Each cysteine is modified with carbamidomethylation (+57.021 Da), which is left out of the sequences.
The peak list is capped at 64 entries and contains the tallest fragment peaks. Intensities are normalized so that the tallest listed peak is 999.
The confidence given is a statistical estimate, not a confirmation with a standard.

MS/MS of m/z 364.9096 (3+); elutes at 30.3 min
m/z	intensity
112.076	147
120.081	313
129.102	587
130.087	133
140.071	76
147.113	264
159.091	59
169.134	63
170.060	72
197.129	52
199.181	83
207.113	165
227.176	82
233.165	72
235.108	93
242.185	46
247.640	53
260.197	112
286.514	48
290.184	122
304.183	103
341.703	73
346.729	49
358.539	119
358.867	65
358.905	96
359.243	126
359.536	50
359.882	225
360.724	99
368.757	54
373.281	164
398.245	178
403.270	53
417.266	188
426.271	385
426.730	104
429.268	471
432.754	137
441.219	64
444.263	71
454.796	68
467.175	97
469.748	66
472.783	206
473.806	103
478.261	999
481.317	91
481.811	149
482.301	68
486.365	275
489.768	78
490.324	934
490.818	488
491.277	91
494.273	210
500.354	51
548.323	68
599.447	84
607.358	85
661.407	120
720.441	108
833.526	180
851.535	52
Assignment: IKDHLLLIK - 99%
Modifications: none; Calculated mass: 1091.7067 Da; Precursor error: +0.3 ppm; Matched intensity: 44%; Cleavages seen: 8 of 8; Observed mass: 1091.707 Da
Peak annotations:
112.076	147	?
120.081	313	?
129.102	587	y1-H2O
130.087	133	y1-NH3
140.071	76	?
147.113	264	y1
159.091	59	?
169.134	63	?
170.060	72	?
197.129	52	?
199.181	83	?
207.113	165	?
227.176	82	?
233.165	72	?
235.108	93	?
242.185	46	b2
247.640	53	b4(2+)
260.197	112	y2
286.514	48	?
290.184	122	?
304.183	103	b5(2+)
341.703	73	?
346.729	49	?
358.539	119	?
358.867	65	?
358.905	96	p-H2O(3+)
359.243	126	p-H2O(3+) isotope
359.536	50	?
359.882	225	?
360.724	99	b6(2+)
368.757	54	y6(2+)
373.281	164	y3
398.245	178	?
403.270	53	?
417.266	188	b7(2+)
426.271	385	y7(2+)
426.730	104	?
429.268	471	?
432.754	137	?
441.219	64	?
444.263	71	?
454.796	68	?
467.175	97	?
469.748	66	?
472.783	206	?
473.806	103	b8(2+)
478.261	999	?
481.317	91	y8-H2O(2+)
481.811	149	?
482.301	68	?
486.365	275	y4
489.768	78	?
490.324	934	y8(2+)
490.818	488	?
491.277	91	?
494.273	210	b4
500.354	51	?
548.323	68	?
599.447	84	y5
607.358	85	b5
661.407	120	?
720.441	108	b6
833.526	180	b7
851.535	52	y7

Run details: The sample: run type: standard. These are HCD spectra. The peptides are synthetic standards.